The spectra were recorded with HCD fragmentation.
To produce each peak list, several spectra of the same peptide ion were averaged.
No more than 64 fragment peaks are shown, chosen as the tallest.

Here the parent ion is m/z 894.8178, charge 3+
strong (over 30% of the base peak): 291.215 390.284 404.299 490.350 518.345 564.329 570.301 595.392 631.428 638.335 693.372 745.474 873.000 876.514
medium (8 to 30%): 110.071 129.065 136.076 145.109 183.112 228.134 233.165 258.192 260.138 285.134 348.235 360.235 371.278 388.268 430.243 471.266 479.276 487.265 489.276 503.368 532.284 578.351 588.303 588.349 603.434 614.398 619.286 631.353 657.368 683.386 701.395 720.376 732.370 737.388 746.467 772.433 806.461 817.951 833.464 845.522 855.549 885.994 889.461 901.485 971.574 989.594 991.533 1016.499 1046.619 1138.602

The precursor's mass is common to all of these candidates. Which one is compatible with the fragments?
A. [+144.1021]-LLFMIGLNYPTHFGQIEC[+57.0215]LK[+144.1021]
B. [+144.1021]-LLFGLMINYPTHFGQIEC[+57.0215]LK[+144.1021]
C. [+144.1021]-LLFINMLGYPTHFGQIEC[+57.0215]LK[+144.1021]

Option: C; peptide: [+144.1021]-LLFINMLGYPTHFGQIEC[+57.0215]LK[+144.1021].

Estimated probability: 99%
Marked peaks:
291.22	y1
518.35	b3
745.47	b5
564.33	y3
693.37	y4
631.43	b4
490.35	a3
638.34	y9++
876.51	b6
404.30	y2
145.11	whole tag
991.53	y7
136.08	imm(Y)
746.47	b5 isotope
737.39	y11++
110.07	imm(H)
487.27	y7-H2O++
371.28	b2
806.46	y5
1046.62	b8
989.59	b7
603.43	a4
285.13	internal HF
258.19	b1
1138.60	y8
228.13	internal IN